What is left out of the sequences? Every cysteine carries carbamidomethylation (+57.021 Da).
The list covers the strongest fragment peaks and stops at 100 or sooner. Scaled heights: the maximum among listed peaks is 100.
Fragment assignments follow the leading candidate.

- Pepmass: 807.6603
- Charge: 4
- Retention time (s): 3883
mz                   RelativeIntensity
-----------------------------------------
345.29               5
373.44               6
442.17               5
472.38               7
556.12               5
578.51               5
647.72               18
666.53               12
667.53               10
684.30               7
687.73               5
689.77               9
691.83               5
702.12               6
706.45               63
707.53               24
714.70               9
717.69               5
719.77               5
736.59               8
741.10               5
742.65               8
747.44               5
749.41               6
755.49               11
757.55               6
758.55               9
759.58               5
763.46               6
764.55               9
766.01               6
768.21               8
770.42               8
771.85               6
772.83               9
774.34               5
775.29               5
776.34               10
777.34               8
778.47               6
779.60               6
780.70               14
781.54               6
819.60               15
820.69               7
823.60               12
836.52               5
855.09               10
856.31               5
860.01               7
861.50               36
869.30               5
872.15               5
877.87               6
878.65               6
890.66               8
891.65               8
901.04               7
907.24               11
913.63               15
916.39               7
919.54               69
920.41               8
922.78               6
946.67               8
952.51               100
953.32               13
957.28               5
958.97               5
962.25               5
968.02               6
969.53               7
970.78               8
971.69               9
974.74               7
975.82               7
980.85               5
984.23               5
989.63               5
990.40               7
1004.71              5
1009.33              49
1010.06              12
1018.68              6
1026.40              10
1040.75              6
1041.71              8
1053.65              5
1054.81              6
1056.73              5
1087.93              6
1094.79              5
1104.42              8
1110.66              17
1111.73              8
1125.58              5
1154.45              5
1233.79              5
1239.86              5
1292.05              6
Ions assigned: -
Candidates, best first: not identified
Measured neutral mass: 3226.612 Da

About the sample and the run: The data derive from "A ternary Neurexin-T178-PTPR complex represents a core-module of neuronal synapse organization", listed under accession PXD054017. Species listed for the study: Mus musculus and Rattus norvegicus. Recorded for this sample: material: brain membrane fraction; treatment: affinity purification with anti-GBRG2; method: Orbitrap Elite, CID top10. Enzyme: trypsin. Fragment tolerance: 0.5 m/z.